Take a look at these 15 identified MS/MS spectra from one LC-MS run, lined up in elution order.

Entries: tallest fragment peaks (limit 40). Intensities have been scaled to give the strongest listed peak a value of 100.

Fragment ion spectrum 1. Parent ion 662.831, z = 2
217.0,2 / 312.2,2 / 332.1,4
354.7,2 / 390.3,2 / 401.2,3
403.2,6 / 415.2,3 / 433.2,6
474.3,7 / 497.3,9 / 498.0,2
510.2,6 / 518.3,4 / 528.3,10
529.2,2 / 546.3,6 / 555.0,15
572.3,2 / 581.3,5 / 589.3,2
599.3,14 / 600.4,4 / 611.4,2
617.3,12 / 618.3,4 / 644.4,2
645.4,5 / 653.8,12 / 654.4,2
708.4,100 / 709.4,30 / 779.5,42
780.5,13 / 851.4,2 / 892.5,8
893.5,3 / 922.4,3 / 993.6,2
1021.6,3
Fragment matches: 217.0: b2+; 332.1: b3+; 354.7: y6++; 390.3: y7++; 403.2: y3+; 415.2: b4-H2O+; 433.2: b4+; 474.3: y4+; 497.3: y9++; 518.3: a5+; 528.3: b5-H2O+; 529.2: b5-H2O+ isotope; 546.3: b5+; 555.0: y10++; 599.3: b6-H2O+; 600.4: b6-H2O+ isotope; 611.4: y5+; 617.3: b6+; 618.3: b6+ isotope; 653.8: p-H2O++; 708.4: y6+; 709.4: y6+ isotope; 779.5: y7+; 780.5: y7+ isotope; 851.4: b8+; 892.5: y8+; 893.5: y8+ isotope; 922.4: b9+; 993.6: y9+; 1021.6: b10+
Interpretation: SEDTLAPHAVER (confidence 0.99)
Modified residues: none
Precursor neutral mass: 1323.647 Da
Stretches of unproven order: S1-E2, E11-R12

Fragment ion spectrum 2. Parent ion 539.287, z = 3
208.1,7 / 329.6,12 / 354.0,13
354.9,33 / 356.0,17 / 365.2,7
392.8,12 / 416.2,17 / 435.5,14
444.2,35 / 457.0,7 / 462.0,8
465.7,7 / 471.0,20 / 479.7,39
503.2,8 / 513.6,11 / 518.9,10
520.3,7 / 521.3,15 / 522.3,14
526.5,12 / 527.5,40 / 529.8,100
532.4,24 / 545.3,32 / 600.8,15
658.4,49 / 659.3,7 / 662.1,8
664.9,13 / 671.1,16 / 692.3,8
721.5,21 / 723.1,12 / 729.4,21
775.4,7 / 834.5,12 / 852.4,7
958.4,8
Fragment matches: 329.6: y5++; 365.2: y6++; 416.2: y3+; 444.2: b8++; 471.0: b9-H2O++; 479.7: b9++; 527.5: b10-H2O++; 545.3: y4+; 600.8: b11++; 658.4: y5+; 659.3: y5+ isotope; 664.9: b12++ or y12-H2O++; 721.5: b13++; 729.4: y6+; 958.4: b9+
Interpretation: LRSEESNAALEQIR (confidence 0.90)
Modified residues: none
Precursor neutral mass: 1614.839 Da
Stretches of unproven order: L1-A8, Q12-I13

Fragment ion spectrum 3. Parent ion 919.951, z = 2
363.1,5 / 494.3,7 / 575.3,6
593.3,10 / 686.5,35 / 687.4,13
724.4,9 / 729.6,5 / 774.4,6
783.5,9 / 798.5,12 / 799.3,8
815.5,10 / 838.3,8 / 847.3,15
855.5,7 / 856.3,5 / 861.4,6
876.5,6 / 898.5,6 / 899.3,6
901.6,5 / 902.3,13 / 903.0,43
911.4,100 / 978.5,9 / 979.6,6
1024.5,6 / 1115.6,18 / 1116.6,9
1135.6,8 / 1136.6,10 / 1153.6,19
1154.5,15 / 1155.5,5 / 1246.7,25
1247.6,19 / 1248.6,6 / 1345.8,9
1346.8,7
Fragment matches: 363.1: b3-H2O+; 494.3: b4+; 575.3: b5-H2O+; 593.3: b5+; 686.5: y7+; 687.4: y7+ isotope; 724.4: b6+; 798.5: y8-NH3+ or y14++; 815.5: y8+; 855.5: y15++; 861.4: b7+; 911.4: p-H2O++; 978.5: y9+; 979.6: y9+ isotope; 1024.5: b8+; 1115.6: y10+; 1116.6: y10+ isotope; 1135.6: b9-H2O+; 1136.6: b9-NH3+; 1153.6: b9+; 1154.5: b9+ isotope; 1246.7: y11+; 1247.6: y11+ isotope; 1345.8: y12+; 1346.8: y12+ isotope
Interpretation: ENHLVMHYEPGSVAQK (confidence 0.99)
Modified residues: none
Precursor neutral mass: 1837.887 Da
Stretches of unproven order: N2-L4, P10-K16

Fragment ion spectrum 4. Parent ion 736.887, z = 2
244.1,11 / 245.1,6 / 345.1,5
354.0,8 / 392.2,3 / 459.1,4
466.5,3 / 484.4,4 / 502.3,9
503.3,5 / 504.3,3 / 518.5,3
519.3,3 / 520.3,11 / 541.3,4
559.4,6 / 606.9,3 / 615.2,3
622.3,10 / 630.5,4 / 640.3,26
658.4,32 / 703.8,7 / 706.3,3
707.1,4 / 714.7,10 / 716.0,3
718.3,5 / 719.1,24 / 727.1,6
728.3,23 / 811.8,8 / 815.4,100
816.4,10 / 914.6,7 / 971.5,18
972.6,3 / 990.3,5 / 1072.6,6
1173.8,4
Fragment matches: 484.4: b5-H2O+; 502.3: b5+; 541.3: b6-H2O+; 559.4: b6+; 640.3: b7-H2O+; 658.4: b7+; 718.3: y6+; 815.4: y7+; 816.4: y7+ isotope; 914.6: y8+; 971.5: y9+; 972.6: y9+ isotope; 1072.6: y10+
Interpretation: VAETTGVPAETIER (confidence 0.99)
Modified residues: none
Precursor neutral mass: 1471.759 Da
Stretches of unproven order: V1-T4, A9-R14

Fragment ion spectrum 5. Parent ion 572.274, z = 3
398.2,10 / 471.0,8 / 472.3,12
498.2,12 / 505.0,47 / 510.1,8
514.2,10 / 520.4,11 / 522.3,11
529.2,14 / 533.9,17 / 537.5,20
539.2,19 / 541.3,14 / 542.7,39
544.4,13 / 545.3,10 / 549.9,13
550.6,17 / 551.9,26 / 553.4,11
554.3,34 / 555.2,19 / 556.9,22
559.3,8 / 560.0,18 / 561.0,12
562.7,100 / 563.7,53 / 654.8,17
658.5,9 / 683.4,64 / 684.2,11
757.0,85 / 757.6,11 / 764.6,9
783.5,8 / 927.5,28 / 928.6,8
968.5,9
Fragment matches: 471.0: b9++; 505.0: y13+++; 544.4: y4+; 562.7: y9++; 654.8: y11++; 683.4: y12++; 757.0: y13++
Interpretation: SDFGGQSDFTEQIRK (confidence 0.90)
Modified residues: none
Precursor neutral mass: 1713.800 Da
Stretches of unproven order: S1-D2, G5-Q6, S7-F9, T10-E11, Q12-K15

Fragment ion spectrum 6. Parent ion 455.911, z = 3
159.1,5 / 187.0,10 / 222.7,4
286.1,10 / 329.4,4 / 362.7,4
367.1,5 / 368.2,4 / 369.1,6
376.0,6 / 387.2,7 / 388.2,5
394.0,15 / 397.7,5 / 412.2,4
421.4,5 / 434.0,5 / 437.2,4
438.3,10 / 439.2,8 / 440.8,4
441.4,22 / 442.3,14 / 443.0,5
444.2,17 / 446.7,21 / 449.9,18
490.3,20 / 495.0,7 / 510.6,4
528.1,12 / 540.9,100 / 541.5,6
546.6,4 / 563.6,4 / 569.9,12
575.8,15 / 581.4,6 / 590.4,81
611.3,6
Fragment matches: 159.1: a2+; 187.0: b2+; 286.1: b3+; 387.2: b4+; 394.0: y11+++; 412.2: b8++; 442.3: y4+; 444.2: b5+; 449.9: p-H2O+++; 490.3: y9++; 540.9: y10++; 590.4: y11++
Interpretation: DAVTGEHLTLPGR (confidence 0.99)
Modified residues: none
Precursor neutral mass: 1364.711 Da
Stretches of unproven order: D1-A2, E6-L8, L10-R13

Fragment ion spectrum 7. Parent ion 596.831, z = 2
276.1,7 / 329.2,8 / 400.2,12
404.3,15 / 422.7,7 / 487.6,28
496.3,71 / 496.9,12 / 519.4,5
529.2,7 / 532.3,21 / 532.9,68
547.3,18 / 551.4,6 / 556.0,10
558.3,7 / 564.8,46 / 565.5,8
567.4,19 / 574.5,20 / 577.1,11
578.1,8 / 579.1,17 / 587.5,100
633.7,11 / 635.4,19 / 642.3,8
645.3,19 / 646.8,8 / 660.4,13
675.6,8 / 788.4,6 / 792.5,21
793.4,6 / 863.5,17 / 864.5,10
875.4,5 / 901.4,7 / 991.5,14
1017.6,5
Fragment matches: 276.1: y2+; 329.2: b3+; 400.2: b4+; 404.3: y3+; 496.3: y8++; 519.4: a5+; 529.2: b5-H2O+; 532.3: y4+; 547.3: b5+; 587.5: p-H2O++; 642.3: b6-H2O+; 645.3: y5+; 660.4: b6+; 788.4: b7+; 792.5: y6+; 793.4: y6+ isotope; 863.5: y7+; 864.5: y7+ isotope; 991.5: y8+; 1017.6: b9+
Interpretation: TVQAFLQQTR picked at isotope +1 (confidence 0.90)
Modified residues: none
Precursor neutral mass: 1191.647 Da (M+1 peak)
Stretches of unproven order: T1-V2

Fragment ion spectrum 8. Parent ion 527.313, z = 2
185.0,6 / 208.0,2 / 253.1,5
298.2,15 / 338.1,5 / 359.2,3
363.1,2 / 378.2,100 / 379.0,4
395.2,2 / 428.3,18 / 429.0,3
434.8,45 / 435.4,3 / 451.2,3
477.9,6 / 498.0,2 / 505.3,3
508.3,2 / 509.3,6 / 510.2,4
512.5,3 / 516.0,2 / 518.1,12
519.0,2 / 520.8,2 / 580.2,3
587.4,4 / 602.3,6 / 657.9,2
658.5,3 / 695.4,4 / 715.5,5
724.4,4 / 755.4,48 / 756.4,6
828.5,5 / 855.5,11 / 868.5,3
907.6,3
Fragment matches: 359.2: y3+; 428.3: y7++; 477.9: y8++; 518.1: p-H2O++; 580.2: b5+; 587.4: y5+; 695.4: b6+; 724.4: y6+; 855.5: y7+; 907.6: b8+
Interpretation: VVMHLDVLK (confidence 0.90)
Modified residues: none
Precursor neutral mass: 1052.611 Da
Stretches of unproven order: V7-L8

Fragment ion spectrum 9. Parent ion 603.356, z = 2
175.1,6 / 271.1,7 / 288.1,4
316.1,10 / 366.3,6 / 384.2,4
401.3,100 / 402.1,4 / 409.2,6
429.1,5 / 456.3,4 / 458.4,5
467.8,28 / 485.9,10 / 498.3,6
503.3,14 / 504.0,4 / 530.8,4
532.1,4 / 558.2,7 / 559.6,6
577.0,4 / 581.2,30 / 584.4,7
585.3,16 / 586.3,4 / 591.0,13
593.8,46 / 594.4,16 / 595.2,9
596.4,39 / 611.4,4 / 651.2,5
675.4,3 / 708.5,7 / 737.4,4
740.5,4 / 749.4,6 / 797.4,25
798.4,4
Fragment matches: 175.1: y1+; 271.1: y2-NH3+; 288.1: y2+; 384.2: y3-NH3+; 401.3: y3+; 402.1: y3+ isotope; 409.2: b4+; 467.8: y8++; 498.3: y4+; 503.3: y9++; 594.4: p-H2O++; 595.2: b6+; 611.4: y5+; 740.5: y6+; 797.4: y7+; 798.4: y7+ isotope
Interpretation: SIAHGELPLLR (confidence 0.99)
Modified residues: none
Precursor neutral mass: 1204.697 Da
Stretches of unproven order: S1-I2

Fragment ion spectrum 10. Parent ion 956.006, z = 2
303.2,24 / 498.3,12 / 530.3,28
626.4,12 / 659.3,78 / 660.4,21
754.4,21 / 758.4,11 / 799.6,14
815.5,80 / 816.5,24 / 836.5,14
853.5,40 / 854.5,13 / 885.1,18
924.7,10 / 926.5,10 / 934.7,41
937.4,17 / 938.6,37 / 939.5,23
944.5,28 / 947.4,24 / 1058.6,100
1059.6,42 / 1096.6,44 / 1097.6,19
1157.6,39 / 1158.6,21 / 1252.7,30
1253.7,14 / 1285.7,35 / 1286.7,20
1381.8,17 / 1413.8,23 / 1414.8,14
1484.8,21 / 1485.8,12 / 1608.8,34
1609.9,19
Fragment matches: 303.2: y3+; 498.3: b5+; 530.3: y5+; 626.4: b6+; 659.3: y6+; 660.4: y6+ isotope; 754.4: b7+; 758.4: y7+; 799.6: y15++; 815.5: y8+; 816.5: y8+ isotope; 836.5: b8-NH3+; 853.5: b8+; 854.5: b8+ isotope; 926.5: y9-H2O+; 944.5: y9+; 1058.6: y10+; 1059.6: y10+ isotope; 1096.6: b10+; 1097.6: b10+ isotope; 1157.6: y11+; 1158.6: y11+ isotope; 1252.7: b12+; 1253.7: b12+ isotope; 1285.7: y12+; 1286.7: y12+ isotope; 1381.8: b13+; 1413.8: y13+; 1414.8: y13+ isotope; 1484.8: y14+; 1485.8: y14+ isotope; 1608.8: b15+; 1609.9: b15+ isotope
Interpretation: IAEIAQQVNEGVENIGAR (confidence 0.99)
Modified residues: none
Precursor neutral mass: 1909.997 Da
Stretches of unproven order: I1-E3, N14-I15, G16-R18

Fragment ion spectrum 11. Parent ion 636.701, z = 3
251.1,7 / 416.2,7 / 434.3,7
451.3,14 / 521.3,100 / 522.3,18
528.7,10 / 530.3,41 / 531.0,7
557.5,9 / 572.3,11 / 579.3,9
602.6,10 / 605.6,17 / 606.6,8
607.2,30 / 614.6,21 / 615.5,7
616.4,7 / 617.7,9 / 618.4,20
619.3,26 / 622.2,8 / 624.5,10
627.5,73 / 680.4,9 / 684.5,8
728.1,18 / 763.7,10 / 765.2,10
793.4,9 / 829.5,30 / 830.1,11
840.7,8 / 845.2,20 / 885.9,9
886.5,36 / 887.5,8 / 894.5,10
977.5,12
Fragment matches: 251.1: b2+; 521.3: b15+++; 680.4: b7+; 765.2: y15++; 793.4: b8+; 885.9: y17++; 886.5: y8+; 887.5: y8+ isotope; 894.5: b9+
Interpretation: HIEGSGVLTKPTLDIISK (confidence 0.90)
Modified residues: none
Precursor neutral mass: 1907.081 Da
Stretches of unproven order: G4-V7, P11-I15, I16-K18

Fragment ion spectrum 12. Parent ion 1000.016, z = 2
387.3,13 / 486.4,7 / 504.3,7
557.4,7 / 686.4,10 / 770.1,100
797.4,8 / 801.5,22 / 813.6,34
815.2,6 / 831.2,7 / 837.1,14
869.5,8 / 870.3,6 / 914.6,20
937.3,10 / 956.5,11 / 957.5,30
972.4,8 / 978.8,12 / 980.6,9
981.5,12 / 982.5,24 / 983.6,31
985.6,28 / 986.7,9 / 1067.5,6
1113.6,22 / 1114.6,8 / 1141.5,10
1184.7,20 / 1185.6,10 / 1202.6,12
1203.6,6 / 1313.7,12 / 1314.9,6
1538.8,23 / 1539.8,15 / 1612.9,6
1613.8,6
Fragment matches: 387.3: y3+; 486.4: y4+; 557.4: y5+; 686.4: y6+ or b6+; 770.1: y14++; 797.4: b7-H2O+; 801.5: y7+; 813.6: y15++; 815.2: b7+; 869.5: b8-NH3+; 914.6: y8+; 985.6: y9+; 986.7: y9+ isotope; 1067.5: b10-H2O+; 1113.6: y10+; 1114.6: y10+ isotope; 1184.7: y11+; 1185.6: y11+ isotope; 1313.7: y12+; 1314.9: y12+ isotope; 1538.8: y14+; 1539.8: y14+ isotope; 1612.9: b15+; 1613.8: b15+ isotope
Interpretation: EMLSPQEAQALDEAVIVR (confidence 0.99)
Modified residues: none
Precursor neutral mass: 1998.017 Da
Stretches of unproven order: E1-L3, P5-Q6, D12-E13, I16-R18

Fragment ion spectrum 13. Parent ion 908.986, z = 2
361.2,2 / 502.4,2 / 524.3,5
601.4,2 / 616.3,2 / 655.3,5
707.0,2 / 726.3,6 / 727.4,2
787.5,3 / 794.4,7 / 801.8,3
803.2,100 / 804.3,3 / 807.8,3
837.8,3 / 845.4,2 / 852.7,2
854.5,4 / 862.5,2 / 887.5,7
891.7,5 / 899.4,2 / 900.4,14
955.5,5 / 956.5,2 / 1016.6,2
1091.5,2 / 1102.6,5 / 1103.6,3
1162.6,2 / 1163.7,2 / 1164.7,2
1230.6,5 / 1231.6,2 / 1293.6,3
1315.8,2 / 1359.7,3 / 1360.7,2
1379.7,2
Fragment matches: 502.4: y4+; 601.4: y5+; 787.5: y6+; 803.2: y13++; 1016.6: y8+; 1163.7: y9+; 1164.7: y9+ isotope
Interpretation: IVPQSEFTQWVQQVK (confidence 0.99)
Modified residues: none
Precursor neutral mass: 1815.957 Da
Stretches of unproven order: I1-V2, P3-E6, T8-Q9, Q12-K15

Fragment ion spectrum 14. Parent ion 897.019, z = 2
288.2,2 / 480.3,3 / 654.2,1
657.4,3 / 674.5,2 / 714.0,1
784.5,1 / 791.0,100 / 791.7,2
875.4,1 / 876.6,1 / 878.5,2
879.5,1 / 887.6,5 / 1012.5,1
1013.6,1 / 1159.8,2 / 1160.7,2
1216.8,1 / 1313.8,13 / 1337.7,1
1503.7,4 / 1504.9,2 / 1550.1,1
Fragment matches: 480.3: b5+; 657.4: y12++; 784.5: y7+; 791.0: y15++; 1159.8: y10+; 1160.7: y10+ isotope; 1313.8: y12+
Interpretation: LVPGLPGEFVAINEIPK (confidence 0.90)
Modified residues: none
Precursor neutral mass: 1792.023 Da
Stretches of unproven order: L1-V2, P3-L5, P6-G7, E8-V10, A11-K17

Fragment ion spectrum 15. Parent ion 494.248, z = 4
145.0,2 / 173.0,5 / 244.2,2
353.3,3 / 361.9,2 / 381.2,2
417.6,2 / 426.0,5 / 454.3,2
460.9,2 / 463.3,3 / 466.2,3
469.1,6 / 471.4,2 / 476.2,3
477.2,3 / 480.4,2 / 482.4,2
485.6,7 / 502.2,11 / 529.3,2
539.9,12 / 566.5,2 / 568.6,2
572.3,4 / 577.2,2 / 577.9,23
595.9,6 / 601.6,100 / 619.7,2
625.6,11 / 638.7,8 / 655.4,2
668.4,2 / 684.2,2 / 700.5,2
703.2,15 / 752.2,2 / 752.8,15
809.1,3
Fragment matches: 145.0: a2+; 173.0: b2+; 353.3: y9+++; 426.0: y11+++; 460.9: y8++; 469.1: y12+++; 471.4: b5+; 502.2: y13+++; 529.3: y9++; 539.9: y14+++; 577.9: y15+++; 601.6: y16+++; 638.7: y11++; 655.4: b13-H2O++; 703.2: y12++; 752.8: y13++; 809.1: y14++
Interpretation: TAANLVEAFHGESMANRR (confidence 0.90)
Modified residues: none
Precursor neutral mass: 1972.963 Da
Stretches of unproven order: T1-A2, A8-F9, G11-R18

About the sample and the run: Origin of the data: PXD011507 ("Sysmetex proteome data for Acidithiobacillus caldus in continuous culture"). In terms of species, the sample is from Acidithiobacillus caldus. Acetone-precipitated proteins dissolved in urea/thiourea, reduced with DTT, alkylated with iodoacetamide, digested with LysC then trypsin, desalted on STAGE tips; nano-LC with a 180 min gradient, Orbitrap MS/MS, positive mode, data-dependent acquisition. Recorded for this sample: strain: DSM 8584; genome: GCF_000175575.2; setting: axenic continuous culture, 38 °C; medium: Mackintosh basal salt medium with 5 mM potassium tetrathionate, pH 2.0. The protease used was trypsin. Instrument used: LTQ Orbitrap Elite. Fragmentation used: CID. Fragments were measured at unit resolution, so match them within 0.5 m/z.